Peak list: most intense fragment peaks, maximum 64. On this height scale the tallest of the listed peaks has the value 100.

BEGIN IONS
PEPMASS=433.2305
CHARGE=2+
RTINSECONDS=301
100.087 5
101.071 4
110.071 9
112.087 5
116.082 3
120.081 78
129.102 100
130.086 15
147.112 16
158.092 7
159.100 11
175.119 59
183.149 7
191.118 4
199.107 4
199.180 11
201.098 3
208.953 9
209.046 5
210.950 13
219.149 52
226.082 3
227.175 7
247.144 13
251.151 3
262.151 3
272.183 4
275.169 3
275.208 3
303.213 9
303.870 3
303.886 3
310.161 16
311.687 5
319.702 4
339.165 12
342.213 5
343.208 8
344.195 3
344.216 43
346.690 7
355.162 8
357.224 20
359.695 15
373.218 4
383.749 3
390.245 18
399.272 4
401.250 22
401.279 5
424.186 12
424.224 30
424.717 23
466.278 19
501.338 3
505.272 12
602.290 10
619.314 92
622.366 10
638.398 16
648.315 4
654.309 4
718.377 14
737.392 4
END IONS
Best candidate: FVNDKSR
ID confidence: almost certain, 99%
Elemental formula: C37H60N12O12; Monoisotopic mass: 864.4454 Da; Explained intensity: 49%; Bonds covered: 6 of 6; Protein's organism: Homo sapiens; Precursor neutral mass: 864.446 Da; Order not fixed by the main ion series: none
Fragment matches: imm R-NH3 at 112.087 | imm F at 120.081 | y1-NH3 at 158.092 | y1 at 175.119 | a2 at 219.149 | b2 at 247.144 | y2 at 262.151 | y5^2 at 310.161 | y6^2 at 359.695 | y3-NH3 at 373.218 | y3 at 390.245 | precursor-H2O^2 at 424.224 | precursor-NH3^2 at 424.717 | y4 at 505.272 | y5-NH3 at 602.290 | y5 at 619.314 | y6 at 718.377

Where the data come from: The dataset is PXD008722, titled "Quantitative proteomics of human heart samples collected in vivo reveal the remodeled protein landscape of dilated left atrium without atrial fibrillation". The sample derives from Homo sapiens. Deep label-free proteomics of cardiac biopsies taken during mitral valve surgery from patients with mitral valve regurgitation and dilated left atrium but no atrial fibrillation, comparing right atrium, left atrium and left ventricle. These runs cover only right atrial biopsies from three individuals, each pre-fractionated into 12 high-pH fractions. Sample conditions: material: right atrium biopsy; clinical group: mitral valve regurgitation; fraction: 7. Enzyme used for proteolysis: trypsin. Setup: Q Exactive, HCD.